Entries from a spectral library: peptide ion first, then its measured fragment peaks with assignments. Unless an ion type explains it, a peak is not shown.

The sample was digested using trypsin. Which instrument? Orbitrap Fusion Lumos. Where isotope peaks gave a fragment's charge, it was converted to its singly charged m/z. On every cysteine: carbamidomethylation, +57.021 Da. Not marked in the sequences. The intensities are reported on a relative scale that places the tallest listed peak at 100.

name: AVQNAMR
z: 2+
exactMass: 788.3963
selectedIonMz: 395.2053
Peak m/z	int	Annotation
143.118	54.6	a2
158.093	1.5	y1-NH3
171.113	13.7	b2
175.119	13.0	y1
228.134	2.0	int(VQ)
243.109	1.6	int(QN)
289.133	2.7	y2-NH3
299.171	1.5	b3
306.159	7.1	y2
314.145	2.3	int(QNA)
377.196	10.7	y3
474.212	4.0	y4-NH3
491.239	37.1	y4
602.271	24.2	y5-NH3
619.297	100.0	y5
718.365	2.8	y6
Certainty: almost certain